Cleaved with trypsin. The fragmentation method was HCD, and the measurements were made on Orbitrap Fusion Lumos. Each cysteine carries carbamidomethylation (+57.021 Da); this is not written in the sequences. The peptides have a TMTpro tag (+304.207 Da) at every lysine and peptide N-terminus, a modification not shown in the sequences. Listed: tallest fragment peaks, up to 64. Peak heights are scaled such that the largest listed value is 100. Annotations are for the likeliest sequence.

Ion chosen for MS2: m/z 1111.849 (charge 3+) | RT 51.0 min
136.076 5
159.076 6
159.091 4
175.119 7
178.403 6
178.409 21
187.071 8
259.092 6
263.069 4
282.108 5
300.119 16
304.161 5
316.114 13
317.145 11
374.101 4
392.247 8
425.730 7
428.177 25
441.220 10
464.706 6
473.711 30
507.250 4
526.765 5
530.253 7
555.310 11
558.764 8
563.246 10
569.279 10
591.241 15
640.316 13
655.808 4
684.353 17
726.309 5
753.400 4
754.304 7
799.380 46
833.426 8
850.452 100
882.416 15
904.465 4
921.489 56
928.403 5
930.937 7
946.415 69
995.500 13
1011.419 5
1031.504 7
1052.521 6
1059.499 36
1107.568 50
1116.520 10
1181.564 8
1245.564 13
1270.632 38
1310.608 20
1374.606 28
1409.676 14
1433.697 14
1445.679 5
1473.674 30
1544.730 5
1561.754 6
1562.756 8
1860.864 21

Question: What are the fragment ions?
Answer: 175.12 y1 +R, 304.16 y2 +E, 441.22 y3 +H, 569.28 y4 +Q, 640.32 y5 +A, 753.40 y6 +L, 850.45 y7 +P, 425.73 y7(2+), 921.49 y8 +A, 1107.57 y9 +W, 1270.63 y10 +Y, 1433.70 y11 +Y, 1561.75 y12 +Q, 882.42 y14(2+) +SD, 1860.86 y15 +P, 930.94 y15(2+), 392.25 b1 +S, 555.31 b2 +Y, 684.35 b3 +E, 799.38 b4 +D, 946.42 b5 +M[Oxidation], 1059.50 b6 +I, 1116.52 b7 +G, 1245.56 b8 +E, 1374.61 b9 +E, 1473.67 b10 +V, 833.43 y7-NH3, 904.47 y8-NH3, 1544.73 y12-NH3, 928.40 b5-H2O, 995.50 b6-CH4SO, 1052.52 b7-CH4SO, 1181.56 b8-CH4SO, 1310.61 b9-CH4SO, 1409.68 b10-CH4SO, 1031.50 a6, 1445.68 a10, 159.08 int GE-CO, 187.07 int GE, 259.09 int EE, 263.07 int DM[Oxidation], 282.11 int PSD-H2O, 300.12 int PSD, 316.11 int GEE, 428.18 int PSDQ, 591.24 int PSDQY, 754.30 int PSDQYY, 136.08 Imm-Y, 159.09 Imm-W, 1562.76 y12 iso1

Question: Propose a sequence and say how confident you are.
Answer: SYEDM[Oxidation]IGEEVPSDQYYWAPLAQHER
Reliability: 99%
Runners-up: none close

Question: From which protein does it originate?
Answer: Catenin delta-1 (CTNND1, O60716), residues 320 to 344.

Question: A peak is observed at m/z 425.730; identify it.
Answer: At m/z 425.730: y7(2+), corresponding to the last 7 residues (PLAQHER), charge 2+.

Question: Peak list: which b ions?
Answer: b1, b2, b3, b4, b5, b6, b7, b8, b9 and b10.

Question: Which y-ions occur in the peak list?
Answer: y1, y2, y3, y4, y5, y6, y7, y8, y9, y10, y11, y12, y14 and y15.